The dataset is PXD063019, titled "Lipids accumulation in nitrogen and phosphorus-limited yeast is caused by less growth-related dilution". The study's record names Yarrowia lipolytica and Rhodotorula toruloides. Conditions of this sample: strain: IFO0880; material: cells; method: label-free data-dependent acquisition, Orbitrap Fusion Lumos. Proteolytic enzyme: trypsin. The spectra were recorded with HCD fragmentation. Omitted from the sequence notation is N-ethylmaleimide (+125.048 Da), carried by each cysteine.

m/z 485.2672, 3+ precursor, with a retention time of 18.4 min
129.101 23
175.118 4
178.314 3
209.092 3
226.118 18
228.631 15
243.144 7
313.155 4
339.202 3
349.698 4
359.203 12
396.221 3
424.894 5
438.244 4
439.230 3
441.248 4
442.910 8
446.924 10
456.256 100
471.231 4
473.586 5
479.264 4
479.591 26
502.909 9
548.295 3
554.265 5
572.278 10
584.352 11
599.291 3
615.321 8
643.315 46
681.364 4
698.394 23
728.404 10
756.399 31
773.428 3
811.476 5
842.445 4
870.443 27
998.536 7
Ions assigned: 175.118 [y1 +R] | 359.203 [y3 +PS] | 456.256 [y4 +P] | 228.631 [y4(2+)] | 584.352 [y5 +K] | 698.394 [y6 +N] | 349.698 [y6(2+)] | 811.476 [y7 +L] | 446.924 [y13(3+)] | 471.231 [b5] | 572.278 [b6 +T] | 643.315 [b7 +A] | 756.399 [b8 +L] | 870.443 [b9 +N] | 998.536 [b10 +K] | 548.295 [b11(2+) +P] | 438.244 [y4-H2O] | 439.230 [y4-NH3] | 681.364 [y6-NH3] | 554.265 [b6-H2O] | 313.155 [b7-H2O(2+)] | 615.321 [a7] | 728.404 [a8] | 842.445 [a9] | 479.264 [p-H2O(3+)] | 479.591 [p-NH3(3+)] | 243.144 [int. NK]
Rank 1: DRGAATALNKPPSR
Match confidence: confident, 99%
Chemical formula: C60H104N22O20; Matched intensity: 81%; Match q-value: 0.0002